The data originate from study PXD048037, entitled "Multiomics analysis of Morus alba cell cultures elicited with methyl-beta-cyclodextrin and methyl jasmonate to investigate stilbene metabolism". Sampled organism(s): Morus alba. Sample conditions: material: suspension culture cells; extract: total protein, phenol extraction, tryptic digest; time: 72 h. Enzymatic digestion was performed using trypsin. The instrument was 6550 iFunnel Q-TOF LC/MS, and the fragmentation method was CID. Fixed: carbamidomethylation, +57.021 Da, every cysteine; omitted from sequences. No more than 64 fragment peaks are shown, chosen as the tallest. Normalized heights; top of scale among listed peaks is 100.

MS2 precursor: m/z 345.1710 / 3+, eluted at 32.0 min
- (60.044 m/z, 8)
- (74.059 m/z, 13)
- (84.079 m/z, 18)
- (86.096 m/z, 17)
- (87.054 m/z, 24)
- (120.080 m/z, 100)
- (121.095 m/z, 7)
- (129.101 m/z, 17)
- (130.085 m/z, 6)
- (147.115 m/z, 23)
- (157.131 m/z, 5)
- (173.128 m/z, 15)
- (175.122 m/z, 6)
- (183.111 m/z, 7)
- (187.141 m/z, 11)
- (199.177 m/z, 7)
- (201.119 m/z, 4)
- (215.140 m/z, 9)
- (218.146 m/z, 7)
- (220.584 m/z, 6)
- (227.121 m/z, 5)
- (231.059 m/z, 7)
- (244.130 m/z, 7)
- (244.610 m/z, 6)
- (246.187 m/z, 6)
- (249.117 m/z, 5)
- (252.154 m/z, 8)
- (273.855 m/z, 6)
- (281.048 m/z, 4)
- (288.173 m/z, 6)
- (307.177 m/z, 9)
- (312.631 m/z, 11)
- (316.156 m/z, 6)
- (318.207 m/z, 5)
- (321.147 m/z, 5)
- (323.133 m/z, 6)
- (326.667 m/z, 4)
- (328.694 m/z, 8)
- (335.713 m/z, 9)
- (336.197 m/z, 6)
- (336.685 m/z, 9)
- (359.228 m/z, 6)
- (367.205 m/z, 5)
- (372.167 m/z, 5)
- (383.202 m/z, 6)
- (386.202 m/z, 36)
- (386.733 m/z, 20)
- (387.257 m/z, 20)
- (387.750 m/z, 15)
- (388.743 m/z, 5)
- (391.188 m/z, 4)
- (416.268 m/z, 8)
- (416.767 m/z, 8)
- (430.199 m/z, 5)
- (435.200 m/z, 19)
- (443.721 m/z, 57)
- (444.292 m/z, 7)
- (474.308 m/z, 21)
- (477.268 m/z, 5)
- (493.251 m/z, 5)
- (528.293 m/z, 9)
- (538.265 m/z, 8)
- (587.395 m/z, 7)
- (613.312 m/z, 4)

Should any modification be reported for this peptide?
No, nothing to report.

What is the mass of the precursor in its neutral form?
Subtract 1.00728 from the m/z and multiply the result by 3: 1032.491 Da.

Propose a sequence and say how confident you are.
FDDKYFAK
Reliability: almost certain, 98%

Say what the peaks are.
m/z 74.059: y1++
m/z 84.079: K-NH3 immonium
m/z 120.080: F immonium
m/z 129.101: y1-H2O+
m/z 130.085: y1-NH3+
m/z 147.115: y1+
m/z 183.111: y3++
m/z 201.119: y2-NH3+
m/z 218.146: y2+
m/z 244.610: b4-H2O++
m/z 328.694: y5++
m/z 386.202: y6++
m/z 435.200: b7-H2O++
m/z 443.721: y7++

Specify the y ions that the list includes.
y1, y2, y3, y5, y6 and y7.

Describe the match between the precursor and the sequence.
The calculated m/z is 345.1712, so the error is -0.5 ppm.

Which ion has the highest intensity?
Assignment for m/z 120.080: F immonium, i.e. the immonium ion of phenylalanine.

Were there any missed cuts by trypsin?
The missed-cleavage count is 1, with no cut after K4.